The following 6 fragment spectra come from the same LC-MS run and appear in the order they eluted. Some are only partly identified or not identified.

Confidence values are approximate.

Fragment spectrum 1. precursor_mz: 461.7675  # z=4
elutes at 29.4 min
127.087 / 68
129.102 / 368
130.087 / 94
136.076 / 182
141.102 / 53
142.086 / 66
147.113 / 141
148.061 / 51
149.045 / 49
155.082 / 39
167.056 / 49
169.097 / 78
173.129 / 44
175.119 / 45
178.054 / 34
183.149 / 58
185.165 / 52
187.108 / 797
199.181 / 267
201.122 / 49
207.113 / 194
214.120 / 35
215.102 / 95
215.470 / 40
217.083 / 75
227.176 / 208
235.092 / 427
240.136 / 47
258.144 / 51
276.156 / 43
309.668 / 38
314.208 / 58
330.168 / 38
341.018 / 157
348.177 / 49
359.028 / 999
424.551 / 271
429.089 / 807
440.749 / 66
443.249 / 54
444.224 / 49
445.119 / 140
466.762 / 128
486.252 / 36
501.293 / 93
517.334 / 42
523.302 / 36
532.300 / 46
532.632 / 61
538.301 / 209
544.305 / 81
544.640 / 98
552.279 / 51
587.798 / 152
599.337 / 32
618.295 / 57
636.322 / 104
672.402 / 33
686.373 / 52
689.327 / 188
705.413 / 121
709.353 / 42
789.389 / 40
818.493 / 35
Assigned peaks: 147.113 [y1 +K], 215.470 [y6+++], 466.762 [y10++], 523.302 [y11++ +L], 201.122 [b2 +TV], 686.373 [b6], 129.102 [y1-H2O], 130.087 [y1-NH3], 173.129 [a2]
Top hit: TVKDIELLGSSGGKPSKK
Conf.: 90%
Modified residues: none; Chemical formula: C80H142N22O27; Monoisotopic mass: 1843.0415 Da; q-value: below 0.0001; Protein's organism: Ectocarpus siliculosus; Measured neutral mass: 1843.041 Da; Residues whose order the peaks leave open: T1-V2, K3-E6, G9-G12, G13-K17

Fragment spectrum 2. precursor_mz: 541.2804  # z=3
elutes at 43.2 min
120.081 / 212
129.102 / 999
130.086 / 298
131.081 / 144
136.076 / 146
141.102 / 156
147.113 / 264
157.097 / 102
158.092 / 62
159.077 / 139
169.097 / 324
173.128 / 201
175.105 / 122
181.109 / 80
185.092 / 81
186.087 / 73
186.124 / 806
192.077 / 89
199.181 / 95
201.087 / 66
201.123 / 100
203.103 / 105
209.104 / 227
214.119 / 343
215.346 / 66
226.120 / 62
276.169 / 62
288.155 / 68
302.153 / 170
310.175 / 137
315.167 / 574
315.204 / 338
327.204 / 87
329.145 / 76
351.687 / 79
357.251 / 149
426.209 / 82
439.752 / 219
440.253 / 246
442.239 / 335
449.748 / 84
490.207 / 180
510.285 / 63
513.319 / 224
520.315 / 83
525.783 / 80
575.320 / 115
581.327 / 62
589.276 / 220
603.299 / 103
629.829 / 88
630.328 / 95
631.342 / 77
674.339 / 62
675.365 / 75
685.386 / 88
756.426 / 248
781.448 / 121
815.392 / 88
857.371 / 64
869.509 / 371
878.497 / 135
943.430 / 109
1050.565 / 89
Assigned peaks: 147.113 [y1 +K], 357.251 [y3 +PI], 520.315 [y4 +Y], 1050.565 [y8], 525.783 [y8++], 575.320 [y9++ +V], 675.365 [y11++ +AE], 159.077 [b2 +AS], 129.102 [y1-H2O], 130.086 [y1-NH3], 131.081 [a2], 136.076 [immonium Y]
Top hit: ASNAEVC(+57.02)EIKYPIK
Conf.: 90%
Modified residues: carbamidomethylation on C7; Chemical formula: C71H116N18O23S; Monoisotopic mass: 1620.8181 Da; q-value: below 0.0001; Protein's organism: Ectocarpus siliculosus; Measured neutral mass: 1620.819 Da; Residues whose order the peaks leave open: A1-S2, A4-E5, C7-K10, P12-I13
Looks chimeric with: NVLAEQIPAK (2+), giving 214.119 [b2], 315.204 [y3], 327.204 [b3], 685.386 [y6], 756.426 [y7], 869.509 [y8]

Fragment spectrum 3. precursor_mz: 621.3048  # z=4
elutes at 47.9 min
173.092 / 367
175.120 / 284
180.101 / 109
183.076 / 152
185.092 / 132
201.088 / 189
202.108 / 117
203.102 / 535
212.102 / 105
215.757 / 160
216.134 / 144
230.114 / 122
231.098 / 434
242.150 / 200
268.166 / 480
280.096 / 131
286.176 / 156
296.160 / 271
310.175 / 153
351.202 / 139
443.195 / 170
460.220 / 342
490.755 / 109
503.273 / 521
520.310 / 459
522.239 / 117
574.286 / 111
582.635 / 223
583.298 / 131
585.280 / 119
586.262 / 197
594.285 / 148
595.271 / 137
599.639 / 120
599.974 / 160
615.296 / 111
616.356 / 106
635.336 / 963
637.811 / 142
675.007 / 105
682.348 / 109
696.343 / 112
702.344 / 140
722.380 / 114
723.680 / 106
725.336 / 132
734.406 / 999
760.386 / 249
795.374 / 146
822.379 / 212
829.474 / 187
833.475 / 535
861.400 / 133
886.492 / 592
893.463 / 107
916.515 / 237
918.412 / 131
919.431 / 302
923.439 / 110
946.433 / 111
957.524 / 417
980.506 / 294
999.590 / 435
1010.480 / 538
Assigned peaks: 520.310 [y5], 635.336 [y6 +D], 734.406 [y7 +V], 833.475 [y8 +V], 980.506 [y9 +M(+15.99)], 490.755 [y9++], 574.286 [y16+++], 723.680 [y20+++], 201.088 [b2 +EA], 1010.480 [b19++], 916.515 [y9-CH4SO], 682.348 [y13-H2O++], 183.076 [b2-H2O], 296.160 [b3-H2O], 443.195 [b4-H2O], 173.092 [a2], 286.176 [a3]
Top hit: EALM(+15.99)TTVHAMTATQM(+15.99)VVDGTSKK
Conf.: 70%
Alternatives: EALMTTVHAM(+15.99)TATQM(+15.99)VVDGTSKK, 15%
Protein's organism: Ectocarpus siliculosus; Measured neutral mass: 2481.190 Da

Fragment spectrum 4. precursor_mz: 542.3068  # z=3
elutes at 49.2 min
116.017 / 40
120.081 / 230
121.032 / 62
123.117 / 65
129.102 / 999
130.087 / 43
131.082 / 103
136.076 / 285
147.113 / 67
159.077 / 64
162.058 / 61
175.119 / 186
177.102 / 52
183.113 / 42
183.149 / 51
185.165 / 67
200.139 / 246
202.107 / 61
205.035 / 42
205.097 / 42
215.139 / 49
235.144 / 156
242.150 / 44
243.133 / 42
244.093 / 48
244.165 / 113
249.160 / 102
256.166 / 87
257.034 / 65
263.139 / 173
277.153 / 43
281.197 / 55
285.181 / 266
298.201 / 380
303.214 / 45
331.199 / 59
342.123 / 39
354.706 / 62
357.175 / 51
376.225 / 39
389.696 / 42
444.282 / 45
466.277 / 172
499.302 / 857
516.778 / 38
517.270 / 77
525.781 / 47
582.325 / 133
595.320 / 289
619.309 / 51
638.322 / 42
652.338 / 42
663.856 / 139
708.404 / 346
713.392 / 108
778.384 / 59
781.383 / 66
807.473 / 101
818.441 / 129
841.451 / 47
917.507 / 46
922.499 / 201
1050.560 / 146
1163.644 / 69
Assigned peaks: 175.119 [y1 +R], 303.214 [y2 +K], 466.277 [y3 +Y], 595.320 [y4 +E], 708.404 [y5 +L], 354.706 [y5++], 807.473 [y6 +V], 922.499 [y7 +D], 1050.560 [y8 +Q], 525.781 [y8++], 1163.644 [y9 +L], 582.325 [y9++], 663.856 [y10++ +Y], 713.392 [y11++ +V], 200.139 [b2 +AK], 818.441 [b7], 917.507 [b8 +V], 516.778 [y8-H2O++], 517.270 [y8-NH3++], 183.113 [b2-NH3], 281.197 [b3-H2O], 357.175 [internal LQD], 376.225 [internal VYL], 136.076 [immonium Y]
Top hit: AKVYLQDVLEYKR
Conf.: 99%
Modified residues: none; Chemical formula: C75H121N19O21; Monoisotopic mass: 1623.8984 Da; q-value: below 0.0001; Protein's organism: Ectocarpus siliculosus; Measured neutral mass: 1623.899 Da; Residues whose order the peaks leave open: A1-K2

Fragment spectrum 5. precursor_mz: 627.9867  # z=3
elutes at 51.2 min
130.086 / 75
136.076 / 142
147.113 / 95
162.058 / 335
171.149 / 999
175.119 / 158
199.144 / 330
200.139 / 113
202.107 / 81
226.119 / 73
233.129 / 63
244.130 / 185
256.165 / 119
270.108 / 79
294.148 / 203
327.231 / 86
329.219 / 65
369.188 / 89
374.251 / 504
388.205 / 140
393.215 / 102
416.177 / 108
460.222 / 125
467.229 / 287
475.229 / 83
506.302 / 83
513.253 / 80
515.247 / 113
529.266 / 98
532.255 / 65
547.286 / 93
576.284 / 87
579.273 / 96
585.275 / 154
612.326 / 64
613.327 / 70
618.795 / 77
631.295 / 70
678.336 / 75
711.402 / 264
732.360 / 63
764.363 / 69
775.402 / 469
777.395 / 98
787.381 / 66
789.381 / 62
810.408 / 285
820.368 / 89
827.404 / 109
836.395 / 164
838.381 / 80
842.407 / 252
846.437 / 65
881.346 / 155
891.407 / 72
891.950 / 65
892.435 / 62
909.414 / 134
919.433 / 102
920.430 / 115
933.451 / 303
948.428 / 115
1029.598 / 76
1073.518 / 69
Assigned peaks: 147.113 [y1 +K], 294.148 [y2 +M(+15.99)], 393.215 [y3 +V], 506.302 [y4 +I], 775.402 [y7 +PGD], 388.205 [y7++], 846.437 [y8 +A], 764.363 [y14++], 842.407 [y16++ +GV], 891.950 [y17++ +V], 199.144 [b2 +VV], 256.165 [b3 +G], 130.086 [y1-NH3], 329.219 [y3-CH4SO], 711.402 [y7-CH4SO], 732.360 [y14-CH4SO++], 810.408 [y16-CH4SO++], 171.149 [a2], 226.119 [internal APG], 270.108 [internal PGD]
Top hit: VVGVDKFGM(+15.99)SAPGDIVM(+15.99)K
Conf.: 99%
Modified residues: oxidation on M9 and oxidation on M17; Chemical formula: C82H136N20O26S2; Monoisotopic mass: 1880.9376 Da; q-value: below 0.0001; Protein's organism: Ectocarpus siliculosus; Measured neutral mass: 1880.938 Da; Residues whose order the peaks leave open: D5-S10, P12-D14

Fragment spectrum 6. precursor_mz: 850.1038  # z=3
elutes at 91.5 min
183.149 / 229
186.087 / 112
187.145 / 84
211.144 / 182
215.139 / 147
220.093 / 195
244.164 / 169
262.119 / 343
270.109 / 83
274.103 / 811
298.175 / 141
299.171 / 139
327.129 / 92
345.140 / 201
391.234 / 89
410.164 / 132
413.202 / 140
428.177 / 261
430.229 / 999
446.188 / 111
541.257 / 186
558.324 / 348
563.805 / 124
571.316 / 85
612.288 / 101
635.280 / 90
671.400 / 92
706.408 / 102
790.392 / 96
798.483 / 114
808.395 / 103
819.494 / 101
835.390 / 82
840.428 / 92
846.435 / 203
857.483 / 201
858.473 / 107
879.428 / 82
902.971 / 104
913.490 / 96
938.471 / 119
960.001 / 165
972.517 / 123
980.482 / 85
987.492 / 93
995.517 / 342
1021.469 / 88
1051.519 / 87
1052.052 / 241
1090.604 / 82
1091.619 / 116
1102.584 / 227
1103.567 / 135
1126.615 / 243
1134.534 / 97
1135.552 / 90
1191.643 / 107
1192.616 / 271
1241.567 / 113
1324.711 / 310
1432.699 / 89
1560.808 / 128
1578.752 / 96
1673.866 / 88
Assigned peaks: 220.093 [y2 +SN], 430.229 [y4 +PI], 558.324 [y5 +K], 671.400 [y6 +L], 857.483 [y7 +W], 972.517 [y8 +D], 1192.616 [y10 +GY], 1578.752 [y13 +EEK], 846.435 [y14++ +L], 902.971 [y15++ +L], 960.001 [y16++ +N], 995.517 [y17++ +A], 1052.052 [y18++ +L], 1102.584 [y19++ +T], 274.103 [b3 +TGD], 345.140 [b4 +A], 446.188 [b5 +T], 413.202 [y4-NH3], 1432.699 [y12-NH3], 1673.866 [y14-H2O], 327.129 [b4-H2O], 428.177 [b5-H2O], 541.257 [b6-H2O], 612.288 [b7-H2O], 987.492 [b18-NH3++], 1051.519 [b19-NH3++], 186.087 [internal AN], 187.145 [internal TL-CO], 215.139 [internal TL], 298.175 [internal PIS], 299.171 [internal LAN]
Top hit: TGDATLANLLEEKGYDWLKPISN
Conf.: 99%
Modified residues: none; Chemical formula: C114H178N28O38; Monoisotopic mass: 2547.2857 Da; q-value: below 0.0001; Protein's organism: Ectocarpus siliculosus; Measured neutral mass: 2547.290 Da; Residues whose order the peaks leave open: T1-D3, E11-K13, G14-Y15, P20-I21, S22-N23
Looks chimeric with: LPEAADTATANADLTDGVLTITFPK (3+), giving 211.144 [b2], 244.164 [y2], 391.234 [y3], 706.408 [y6], 819.494 [y7], 1241.567 [b13]

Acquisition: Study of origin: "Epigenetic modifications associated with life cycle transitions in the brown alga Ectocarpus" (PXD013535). Material from Ectocarpus siliculosus was analysed. Recorded for this sample: strain: Ec32; material: histones from isolated nuclei; extract: acid-extracted histones, SDS-PAGE gel band, protease digest. The protein sample was treated with trypsin for digestion. Data were collected with HCD fragmentation on Q Exactive HF-X.